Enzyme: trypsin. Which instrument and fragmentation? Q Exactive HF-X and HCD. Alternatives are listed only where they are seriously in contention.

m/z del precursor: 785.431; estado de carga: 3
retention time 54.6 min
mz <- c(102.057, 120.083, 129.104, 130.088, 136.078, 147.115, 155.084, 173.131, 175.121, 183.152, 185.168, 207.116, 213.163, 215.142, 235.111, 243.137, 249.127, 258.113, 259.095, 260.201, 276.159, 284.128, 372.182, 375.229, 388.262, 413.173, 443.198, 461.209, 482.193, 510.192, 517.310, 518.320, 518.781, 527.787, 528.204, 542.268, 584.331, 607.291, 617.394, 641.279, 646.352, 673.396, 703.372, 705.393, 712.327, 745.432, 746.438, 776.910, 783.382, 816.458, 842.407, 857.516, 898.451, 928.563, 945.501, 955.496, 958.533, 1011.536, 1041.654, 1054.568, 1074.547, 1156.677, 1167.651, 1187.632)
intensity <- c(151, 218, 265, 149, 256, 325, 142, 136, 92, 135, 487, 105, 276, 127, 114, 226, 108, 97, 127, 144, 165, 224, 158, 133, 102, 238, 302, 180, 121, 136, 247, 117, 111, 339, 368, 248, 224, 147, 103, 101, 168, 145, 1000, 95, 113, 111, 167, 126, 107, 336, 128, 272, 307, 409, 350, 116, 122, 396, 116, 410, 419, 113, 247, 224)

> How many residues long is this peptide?
Residue count: 22.

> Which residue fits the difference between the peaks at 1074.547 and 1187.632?
A residue mass of 113.084, that of leucine or isoleucine (L/I), matches the observed gap of 113.085.

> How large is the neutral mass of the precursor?
In daltons, 2353.271, from (m/z − 1.00728) × 3.

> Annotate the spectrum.
147.115  y1
260.201  y2
388.262  y3
517.310  y4
646.352  y5
703.372  y6
816.458  y7
945.501  y8
1074.547  y9
1187.632  y10
213.163  b2
1054.568  b11
527.787  b11^2
1167.651  b12
584.331  b12^2
705.393  b14^2
129.104  y1-H2O
130.088  y1-NH3
518.781  b11-H2O^2
185.168  a2
215.142  internal EI-CO
243.137  internal EI
258.113  internal EQ
259.095  internal EE
372.182  internal LEE
102.057  Imm-E

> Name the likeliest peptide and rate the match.
#1 VIGNKPASGTEILEELGEEQLK [99%]

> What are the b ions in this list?
b2, b11, b12 and b14.

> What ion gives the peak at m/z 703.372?
m/z: 703.372 | Ion: y6 | Description: the last 6 residues (GEEQLK), charge 1+

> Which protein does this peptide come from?
Phosphopentomutase (deoB, A0A1D2KBN2, Brochothrix thermosphacta), residues 125 to 146.